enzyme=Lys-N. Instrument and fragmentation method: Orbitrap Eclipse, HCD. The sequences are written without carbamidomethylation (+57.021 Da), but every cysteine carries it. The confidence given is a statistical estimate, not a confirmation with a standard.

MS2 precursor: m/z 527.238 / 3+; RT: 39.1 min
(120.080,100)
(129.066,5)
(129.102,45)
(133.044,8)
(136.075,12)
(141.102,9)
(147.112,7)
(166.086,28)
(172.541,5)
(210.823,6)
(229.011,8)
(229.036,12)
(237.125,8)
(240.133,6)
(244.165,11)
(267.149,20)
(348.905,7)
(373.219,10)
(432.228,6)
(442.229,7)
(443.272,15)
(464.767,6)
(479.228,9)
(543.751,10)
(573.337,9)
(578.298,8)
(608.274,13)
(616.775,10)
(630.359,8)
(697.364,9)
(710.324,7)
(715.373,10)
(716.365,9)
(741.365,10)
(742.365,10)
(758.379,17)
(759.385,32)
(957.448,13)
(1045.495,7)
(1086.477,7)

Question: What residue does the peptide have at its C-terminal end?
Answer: That is phenylalanine (F).

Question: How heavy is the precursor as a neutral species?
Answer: 1578.692 Da, the result of (m/z minus 1.00728) times 3.

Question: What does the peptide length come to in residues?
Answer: 13 residues.

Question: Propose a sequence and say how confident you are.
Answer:
1. KRPAEDMEEEQAF (99%)

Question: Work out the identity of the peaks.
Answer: immonium F 120.080 | y1 166.086 | b8 957.448 | b10^2 608.274 | b9^2 543.751 | b8^2 479.228 | b6 697.364 | y2 237.125 | b9 1086.477

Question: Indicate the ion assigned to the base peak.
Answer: The m/z 120.080 peak is immonium F, meaning the immonium ion of phenylalanine.

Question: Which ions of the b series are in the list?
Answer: b6, b8, b9 and b10.

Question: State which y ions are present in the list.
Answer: y1 and y2.

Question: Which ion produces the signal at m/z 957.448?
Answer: The identity of the m/z 957.448 peak is b8: the first 8 residues (KRPAEDME), charge 1+.